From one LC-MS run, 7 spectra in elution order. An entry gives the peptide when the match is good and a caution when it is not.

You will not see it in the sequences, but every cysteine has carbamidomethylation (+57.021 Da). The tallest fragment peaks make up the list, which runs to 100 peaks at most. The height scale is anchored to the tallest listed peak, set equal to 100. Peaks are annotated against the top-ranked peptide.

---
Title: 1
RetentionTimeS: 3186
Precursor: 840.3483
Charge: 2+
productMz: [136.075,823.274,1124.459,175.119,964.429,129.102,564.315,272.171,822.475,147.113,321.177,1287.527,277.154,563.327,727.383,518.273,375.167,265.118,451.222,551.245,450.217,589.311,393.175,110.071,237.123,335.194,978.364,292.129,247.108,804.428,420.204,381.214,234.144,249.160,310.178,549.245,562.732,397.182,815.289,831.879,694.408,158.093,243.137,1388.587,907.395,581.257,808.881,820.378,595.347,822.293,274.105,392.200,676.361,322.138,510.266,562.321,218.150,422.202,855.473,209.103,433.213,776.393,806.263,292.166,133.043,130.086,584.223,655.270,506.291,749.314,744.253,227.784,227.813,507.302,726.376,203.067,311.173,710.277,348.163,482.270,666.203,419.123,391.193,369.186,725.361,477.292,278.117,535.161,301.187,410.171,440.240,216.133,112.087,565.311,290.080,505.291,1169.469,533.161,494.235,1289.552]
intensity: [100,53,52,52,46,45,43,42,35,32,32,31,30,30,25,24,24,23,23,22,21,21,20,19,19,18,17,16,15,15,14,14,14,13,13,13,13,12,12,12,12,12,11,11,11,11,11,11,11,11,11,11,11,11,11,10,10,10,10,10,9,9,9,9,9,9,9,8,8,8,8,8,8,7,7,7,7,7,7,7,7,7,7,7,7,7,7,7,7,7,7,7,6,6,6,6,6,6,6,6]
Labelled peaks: 147.113: y1 +K, 310.178: y2 +Y, 381.214: y3 +A, 518.273: y4 +H, 589.311: y5 +A, 820.378: y7 +CA, 964.429: y9 +GS, 1124.459: y10 +C, 562.732: y10(2+), 1287.527: y11 +Y, 1388.587: y12 +T, 292.129: b3 +AGY, 393.175: b4 +T, 129.102: y1-H2O, 130.086: y1-NH3, 292.166: y2-H2O, 375.167: b4-H2O, 322.138: int. GYT, 110.071: imm. H, 133.043: imm. C(cam), 136.075: imm. Y
Suggested sequence: AGYTYCGSCAAHAYK (prob. 0.99)

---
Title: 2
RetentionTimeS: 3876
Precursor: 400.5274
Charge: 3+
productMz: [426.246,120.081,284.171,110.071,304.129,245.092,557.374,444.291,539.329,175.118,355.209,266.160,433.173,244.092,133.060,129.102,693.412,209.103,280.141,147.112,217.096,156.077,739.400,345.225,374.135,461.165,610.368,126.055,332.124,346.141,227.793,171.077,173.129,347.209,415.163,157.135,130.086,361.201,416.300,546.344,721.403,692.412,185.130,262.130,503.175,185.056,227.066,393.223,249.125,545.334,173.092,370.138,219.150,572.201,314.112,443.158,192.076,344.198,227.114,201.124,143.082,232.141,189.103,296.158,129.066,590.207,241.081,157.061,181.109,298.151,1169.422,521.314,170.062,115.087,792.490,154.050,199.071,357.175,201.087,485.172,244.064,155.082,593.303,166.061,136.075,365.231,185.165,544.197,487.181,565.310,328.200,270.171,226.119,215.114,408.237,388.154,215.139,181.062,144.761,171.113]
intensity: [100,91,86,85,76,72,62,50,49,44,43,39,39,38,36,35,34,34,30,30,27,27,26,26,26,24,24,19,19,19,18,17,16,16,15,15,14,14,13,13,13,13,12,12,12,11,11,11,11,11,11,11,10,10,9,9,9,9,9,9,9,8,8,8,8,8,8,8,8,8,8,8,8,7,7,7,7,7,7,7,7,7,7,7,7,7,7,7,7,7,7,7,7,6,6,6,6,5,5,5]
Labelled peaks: 147.112: y1 +K, 284.171: y2 +H, 355.209: y3 +A, 426.246: y4 +A, 539.329: y5 +L, 270.171: y5(2+), 610.368: y6 +A, 739.400: y7 +E, 185.056: b2 +SN(-17.03), 332.124: b3 +F, 461.165: b4 +E, 590.207: b5 +E, 129.102: y1-H2O, 130.086: y1-NH3, 266.160: y2-H2O, 408.237: y4-H2O, 721.403: y7-H2O, 361.201: y7-H2O(2+), 314.112: b3-H2O, 443.158: b4-H2O, 572.201: b5-H2O, 157.061: a2, 304.129: a3, 433.173: a4, 280.141: int. AAH, 374.135: int. N(-17.03)FE, 393.223: int. LAAH, 503.175: int. N(-17.03)FEE, 110.071: imm. H, 120.081: imm. F
Suggested sequence: SN(-17.03)FEEALAAHK (prob. 0.70)

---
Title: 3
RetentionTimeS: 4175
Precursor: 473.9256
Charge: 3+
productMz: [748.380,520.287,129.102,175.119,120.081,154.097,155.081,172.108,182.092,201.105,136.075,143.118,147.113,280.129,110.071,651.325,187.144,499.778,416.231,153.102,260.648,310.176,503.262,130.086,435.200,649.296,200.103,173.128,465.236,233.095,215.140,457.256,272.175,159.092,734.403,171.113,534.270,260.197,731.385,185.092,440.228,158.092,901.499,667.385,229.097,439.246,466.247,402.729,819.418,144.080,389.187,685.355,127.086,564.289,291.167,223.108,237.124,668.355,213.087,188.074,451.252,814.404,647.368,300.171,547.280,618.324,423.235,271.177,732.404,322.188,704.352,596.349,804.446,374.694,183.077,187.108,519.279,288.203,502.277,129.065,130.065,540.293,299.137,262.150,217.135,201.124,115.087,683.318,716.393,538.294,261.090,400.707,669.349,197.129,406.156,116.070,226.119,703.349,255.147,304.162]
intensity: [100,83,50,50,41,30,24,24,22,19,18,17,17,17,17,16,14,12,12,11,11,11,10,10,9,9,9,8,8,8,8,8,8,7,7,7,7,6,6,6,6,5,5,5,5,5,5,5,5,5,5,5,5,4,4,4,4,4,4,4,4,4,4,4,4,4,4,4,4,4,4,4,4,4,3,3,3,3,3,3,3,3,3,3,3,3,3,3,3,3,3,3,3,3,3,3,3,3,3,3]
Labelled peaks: 175.119: y1 +R, 288.203: y2 +L, 596.349: y6, 667.385: y7 +A, 804.446: y8 +H, 402.729: y8(2+), 901.499: y9 +P, 451.252: y9(2+), 499.778: y10(2+) +P, 171.113: b2 +GL, 158.092: y1-NH3, 271.177: y2-NH3, 153.102: b2-H2O, 143.118: a2, 110.071: imm. H, 136.075: imm. Y
Suggested sequence: GLSYPPHAGPGPLR as its M+1 isotope (prob. 0.99)

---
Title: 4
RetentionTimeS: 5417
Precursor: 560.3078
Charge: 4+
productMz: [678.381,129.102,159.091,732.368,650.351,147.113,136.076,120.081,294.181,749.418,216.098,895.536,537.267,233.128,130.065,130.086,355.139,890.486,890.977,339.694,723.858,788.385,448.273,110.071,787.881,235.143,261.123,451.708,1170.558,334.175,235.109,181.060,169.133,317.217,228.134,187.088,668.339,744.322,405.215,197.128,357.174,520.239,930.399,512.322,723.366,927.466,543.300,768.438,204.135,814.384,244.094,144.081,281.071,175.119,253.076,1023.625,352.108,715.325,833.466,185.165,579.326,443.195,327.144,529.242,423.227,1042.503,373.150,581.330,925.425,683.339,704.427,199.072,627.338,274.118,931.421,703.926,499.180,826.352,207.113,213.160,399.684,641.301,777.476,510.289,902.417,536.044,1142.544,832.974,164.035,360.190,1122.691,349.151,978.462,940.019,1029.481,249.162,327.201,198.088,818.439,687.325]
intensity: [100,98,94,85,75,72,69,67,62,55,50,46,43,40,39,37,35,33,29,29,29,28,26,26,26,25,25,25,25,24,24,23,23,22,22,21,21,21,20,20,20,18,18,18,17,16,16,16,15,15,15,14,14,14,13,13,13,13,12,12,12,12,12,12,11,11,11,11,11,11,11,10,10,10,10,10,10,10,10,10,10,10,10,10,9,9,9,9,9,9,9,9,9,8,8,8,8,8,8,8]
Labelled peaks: 147.113: y1 +K, 317.217: y3 +GI, 895.536: y8, 448.273: y8(2+), 1023.625: y9 +K, 512.322: y9(2+), 1122.691: y10 +V, 703.926: y13(2+) +GNL, 768.438: y14(2+) +E, 832.974: y15(2+) +E, 890.486: y16(2+) +D, 940.019: y17(2+) +V, 197.128: b2 +VP, 360.190: b3 +Y, 129.102: y1-H2O, 130.086: y1-NH3, 169.133: a2, 136.076: imm. Y, 704.427: y13(2+) isotope
Suggested sequence: VPYVDEEGNLVKPLRPN(+0.98)GIK (prob. 0.95)

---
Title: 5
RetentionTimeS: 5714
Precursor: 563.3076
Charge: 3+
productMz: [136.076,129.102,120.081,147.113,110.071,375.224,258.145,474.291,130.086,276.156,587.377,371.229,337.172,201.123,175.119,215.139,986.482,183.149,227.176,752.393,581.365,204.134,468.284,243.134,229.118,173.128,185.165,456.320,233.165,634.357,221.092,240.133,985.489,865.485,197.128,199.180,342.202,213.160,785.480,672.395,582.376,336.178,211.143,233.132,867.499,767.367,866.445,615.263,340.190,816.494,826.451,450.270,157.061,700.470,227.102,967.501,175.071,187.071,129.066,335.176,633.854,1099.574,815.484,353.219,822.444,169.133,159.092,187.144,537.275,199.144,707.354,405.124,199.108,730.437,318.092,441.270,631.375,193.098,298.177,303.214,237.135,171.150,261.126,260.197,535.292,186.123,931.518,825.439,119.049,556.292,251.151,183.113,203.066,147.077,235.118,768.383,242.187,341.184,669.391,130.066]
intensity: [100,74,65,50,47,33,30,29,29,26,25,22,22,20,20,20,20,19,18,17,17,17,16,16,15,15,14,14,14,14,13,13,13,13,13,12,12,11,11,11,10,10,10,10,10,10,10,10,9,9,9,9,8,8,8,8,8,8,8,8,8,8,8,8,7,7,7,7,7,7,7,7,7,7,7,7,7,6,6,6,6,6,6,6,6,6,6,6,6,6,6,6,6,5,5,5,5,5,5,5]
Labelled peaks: 147.113: y1 +K, 276.156: y2 +E, 631.375: y5 +IEL, 730.437: y6 +V, 867.499: y7 +H, 633.854: y11(2+), 221.092: b2 +YG, 129.102: y1-H2O, 130.086: y1-NH3, 258.145: y2-H2O, 130.066: y2-NH3(2+), 371.229: y3-H2O, 193.098: a2, 342.202: int. VIE, 110.071: imm. H, 136.076: imm. Y, 634.357: y11(2+) isotope
Suggested sequence: YGSLTGQLHVIELEK as its M+1 isotope (prob. 0.99)

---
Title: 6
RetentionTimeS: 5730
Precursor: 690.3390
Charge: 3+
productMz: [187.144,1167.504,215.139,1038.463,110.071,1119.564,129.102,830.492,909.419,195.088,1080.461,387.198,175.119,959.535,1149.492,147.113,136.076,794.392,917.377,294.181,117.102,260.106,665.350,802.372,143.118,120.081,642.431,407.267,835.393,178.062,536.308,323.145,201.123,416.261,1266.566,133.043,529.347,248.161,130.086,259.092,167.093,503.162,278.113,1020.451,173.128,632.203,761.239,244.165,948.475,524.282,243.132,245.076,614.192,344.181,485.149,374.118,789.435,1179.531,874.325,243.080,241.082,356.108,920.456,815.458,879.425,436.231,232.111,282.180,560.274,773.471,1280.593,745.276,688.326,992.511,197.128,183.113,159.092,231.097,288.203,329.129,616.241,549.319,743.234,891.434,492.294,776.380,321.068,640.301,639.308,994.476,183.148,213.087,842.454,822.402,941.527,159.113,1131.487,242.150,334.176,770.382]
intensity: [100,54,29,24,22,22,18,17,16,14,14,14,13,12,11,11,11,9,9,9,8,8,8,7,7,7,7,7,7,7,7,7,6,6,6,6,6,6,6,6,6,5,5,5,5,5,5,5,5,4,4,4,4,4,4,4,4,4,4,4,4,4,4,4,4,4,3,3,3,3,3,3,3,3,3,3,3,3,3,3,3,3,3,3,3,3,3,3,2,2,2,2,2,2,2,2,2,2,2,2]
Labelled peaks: 175.119: y1 +R, 387.198: y3 +PD, 688.326: y6 +SVD, 835.393: y7 +F, 948.475: y8 +L, 560.274: b11(2+), 110.071: imm. H, 120.081: imm. F
Suggested sequence: NGMHSLIATGHLFSVDPDR as its M+2 isotope (prob. 0.35) / EEEDEELDLNKALQHAGK as its M+1 isotope (prob. 0.20) / N(+0.98)GMHSLIATGHLFSVDPDR as its M+1 isotope (prob. 0.15)

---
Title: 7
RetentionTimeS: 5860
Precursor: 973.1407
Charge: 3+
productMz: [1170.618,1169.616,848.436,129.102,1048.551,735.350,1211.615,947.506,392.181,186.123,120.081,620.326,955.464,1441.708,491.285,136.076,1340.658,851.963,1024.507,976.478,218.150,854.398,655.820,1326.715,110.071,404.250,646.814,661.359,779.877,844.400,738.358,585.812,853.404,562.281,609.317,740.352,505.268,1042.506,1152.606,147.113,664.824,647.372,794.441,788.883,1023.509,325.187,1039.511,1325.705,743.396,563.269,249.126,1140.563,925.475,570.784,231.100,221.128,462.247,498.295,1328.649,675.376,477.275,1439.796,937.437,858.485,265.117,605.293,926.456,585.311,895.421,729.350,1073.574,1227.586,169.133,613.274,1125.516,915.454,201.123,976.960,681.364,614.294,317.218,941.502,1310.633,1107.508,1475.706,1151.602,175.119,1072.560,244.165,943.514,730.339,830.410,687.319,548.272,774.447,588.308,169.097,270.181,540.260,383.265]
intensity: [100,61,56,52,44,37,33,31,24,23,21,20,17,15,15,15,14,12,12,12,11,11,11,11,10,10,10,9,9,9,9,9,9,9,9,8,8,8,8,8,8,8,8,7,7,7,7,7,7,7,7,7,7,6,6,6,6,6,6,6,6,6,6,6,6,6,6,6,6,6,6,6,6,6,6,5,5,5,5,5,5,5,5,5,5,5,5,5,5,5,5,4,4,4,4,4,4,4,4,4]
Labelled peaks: 147.113: y1 +K, 218.150: y2 +A, 317.218: y3 +V, 404.250: y4 +S, 491.285: y5 +S, 620.326: y6 +E, 735.350: y7 +D, 848.436: y8 +L, 947.506: y9 +V, 1048.551: y10 +T, 1211.615: y11 +Y, 1340.658: y12 +E, 1441.708: y13 +T, 186.123: b2 +GK, 925.475: b8, 1039.511: b9 +N, 1140.563: b10 +T, 570.784: b10(2+), 1227.586: b11 +S, 614.294: b11(2+), 1328.649: b12 +T, 664.824: b12(2+), 1475.706: b13 +F, 738.358: b13(2+), 788.883: b14(2+) +T, 853.404: b15(2+) +E, 129.102: y1-H2O, 201.123: y2-NH3, 169.097: b2-NH3, 605.293: b11-H2O(2+), 1310.633: b12-H2O, 655.820: b12-H2O(2+), 729.350: b13-H2O(2+), 779.877: b14-H2O(2+), 844.400: b15-H2O(2+), 265.117: int. YT, 325.187: int. PVQ, 462.247: int. PVQH, 609.317: int. PVQHF, 740.352: int. PVQHFM, 110.071: imm. H, 120.081: imm. F, 136.076: imm. Y
Suggested sequence: GKPVQHFMNTSTFTEYTVLDESSVAK as its M+1 isotope (prob. 0.99)

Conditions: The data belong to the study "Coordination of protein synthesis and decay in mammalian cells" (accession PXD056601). Organism(s): Mus musculus. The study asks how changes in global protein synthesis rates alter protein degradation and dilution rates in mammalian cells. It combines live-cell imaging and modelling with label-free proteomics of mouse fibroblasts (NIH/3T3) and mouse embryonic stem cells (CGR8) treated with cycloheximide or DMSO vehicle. enzyme=trypsin. MS2 spectra: HCD, acquired on Orbitrap Exploris 480.